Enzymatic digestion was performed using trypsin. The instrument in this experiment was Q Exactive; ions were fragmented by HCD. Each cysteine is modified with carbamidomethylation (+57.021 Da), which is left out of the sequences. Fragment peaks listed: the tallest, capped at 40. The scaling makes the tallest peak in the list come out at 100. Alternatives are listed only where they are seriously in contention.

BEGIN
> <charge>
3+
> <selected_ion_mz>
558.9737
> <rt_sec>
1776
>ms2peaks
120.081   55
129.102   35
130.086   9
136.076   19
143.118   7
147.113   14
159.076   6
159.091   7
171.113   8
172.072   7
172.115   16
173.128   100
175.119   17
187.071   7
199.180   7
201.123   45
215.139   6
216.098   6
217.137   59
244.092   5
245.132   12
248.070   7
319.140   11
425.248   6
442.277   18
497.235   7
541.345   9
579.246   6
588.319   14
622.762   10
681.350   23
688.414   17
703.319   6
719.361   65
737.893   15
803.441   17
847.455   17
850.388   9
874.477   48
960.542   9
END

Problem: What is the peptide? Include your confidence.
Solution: {"SLLGEGGTLKPNFWR": 0.99}

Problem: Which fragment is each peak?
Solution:
173.13 a2
719.36 y5
120.08 imm. F
201.12 b2
681.35 y12(2+)
847.46 y6
175.12 y1
737.89 y13(2+)
588.32 y10(2+)
960.54 y7
171.11 int(LG)
187.07 int(GE)
143.12 int(LG-CO)
159.09 imm. W
216.10 int(GGT)
215.14 int(TL)
159.08 int(GT)
244.09 int(GEG)
Likely also present: MIADFVPVAR, charge 2, m/z 559.81; its peaks: b2 245.13, y4 442.28, y5 541.35, y6 688.41, y7 803.44, y8 874.48